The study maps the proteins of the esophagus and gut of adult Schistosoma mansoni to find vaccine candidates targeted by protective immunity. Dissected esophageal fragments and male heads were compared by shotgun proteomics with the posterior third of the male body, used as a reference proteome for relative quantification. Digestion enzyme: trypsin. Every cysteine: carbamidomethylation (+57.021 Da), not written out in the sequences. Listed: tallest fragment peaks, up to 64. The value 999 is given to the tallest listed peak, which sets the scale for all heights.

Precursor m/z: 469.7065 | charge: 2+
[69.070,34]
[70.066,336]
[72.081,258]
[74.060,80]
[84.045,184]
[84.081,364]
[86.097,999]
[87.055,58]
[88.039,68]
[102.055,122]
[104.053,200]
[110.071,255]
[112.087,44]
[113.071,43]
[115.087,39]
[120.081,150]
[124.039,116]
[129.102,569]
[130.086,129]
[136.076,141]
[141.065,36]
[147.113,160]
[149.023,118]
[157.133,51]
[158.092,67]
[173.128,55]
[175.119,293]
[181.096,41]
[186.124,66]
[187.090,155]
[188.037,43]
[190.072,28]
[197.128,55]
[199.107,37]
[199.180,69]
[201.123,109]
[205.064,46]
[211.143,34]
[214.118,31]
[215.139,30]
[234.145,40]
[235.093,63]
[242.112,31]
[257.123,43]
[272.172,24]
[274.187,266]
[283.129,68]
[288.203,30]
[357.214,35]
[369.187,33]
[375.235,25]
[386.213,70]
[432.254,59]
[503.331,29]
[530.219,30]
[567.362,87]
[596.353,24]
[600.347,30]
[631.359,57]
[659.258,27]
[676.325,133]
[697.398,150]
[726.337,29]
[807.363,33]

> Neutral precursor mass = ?
937.398 Da, where the mass equals 2 times (m/z − 1.00728).

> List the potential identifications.
#1 MMGTEDVR, 99%

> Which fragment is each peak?
175.12: y1, 274.19: y2, 72.08: imm V, 104.05: imm M, 84.05: imm E-H2O, 676.33: y6, 102.06: imm E, 74.06: imm T, 88.04: imm D, 158.09: y1-NH3, 235.09: a2, 112.09: imm R-NH3, 807.36: y7